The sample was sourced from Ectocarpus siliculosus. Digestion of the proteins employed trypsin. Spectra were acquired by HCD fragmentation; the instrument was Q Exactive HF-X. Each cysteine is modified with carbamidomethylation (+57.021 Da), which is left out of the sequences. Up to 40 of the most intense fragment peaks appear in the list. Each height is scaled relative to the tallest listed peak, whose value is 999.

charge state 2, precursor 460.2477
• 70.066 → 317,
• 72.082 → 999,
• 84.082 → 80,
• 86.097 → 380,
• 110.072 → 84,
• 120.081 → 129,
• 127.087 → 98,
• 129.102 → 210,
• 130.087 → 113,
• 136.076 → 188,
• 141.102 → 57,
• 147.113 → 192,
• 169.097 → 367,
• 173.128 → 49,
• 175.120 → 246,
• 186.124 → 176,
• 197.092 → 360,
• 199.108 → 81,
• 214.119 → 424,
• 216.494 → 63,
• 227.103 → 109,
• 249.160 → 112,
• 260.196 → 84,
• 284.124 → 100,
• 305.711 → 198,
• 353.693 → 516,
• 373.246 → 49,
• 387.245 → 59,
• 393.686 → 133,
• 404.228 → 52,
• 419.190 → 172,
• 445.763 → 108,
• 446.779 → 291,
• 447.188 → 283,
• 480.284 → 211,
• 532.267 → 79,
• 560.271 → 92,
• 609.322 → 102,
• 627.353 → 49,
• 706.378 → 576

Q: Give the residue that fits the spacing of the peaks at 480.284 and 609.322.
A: The gap comes to 129.038. The residue that fits is glutamate (E), residue mass 129.043.

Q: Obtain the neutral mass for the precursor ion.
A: From (m/z − 1.00728) × 2 we get 918.481 Da.

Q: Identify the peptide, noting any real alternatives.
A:
  VNPEGYIK | almost certain, 99%

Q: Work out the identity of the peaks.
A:
147.113,y1
260.196,y2
480.284,y4
609.322,y5
706.378,y6
353.693,y6(2+)
214.119,b2
129.102,y1-H2O
130.087,y1-NH3
197.092,b2-NH3
186.124,a2
199.108,int PE-CO
227.103,int PE
284.124,int PEG
447.188,int PEGY
560.271,int PEGYI
70.066,immonium P
72.082,immonium V
84.082,immonium K-NH3
86.097,immonium L/I
136.076,immonium Y

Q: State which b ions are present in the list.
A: b2.

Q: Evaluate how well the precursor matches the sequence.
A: The calculated m/z equals 460.2478; accordingly, the error equals -0.3 ppm.

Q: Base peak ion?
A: What appears at m/z 72.082 is immonium V, namely the immonium ion of valine.

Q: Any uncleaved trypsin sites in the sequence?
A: None were missed.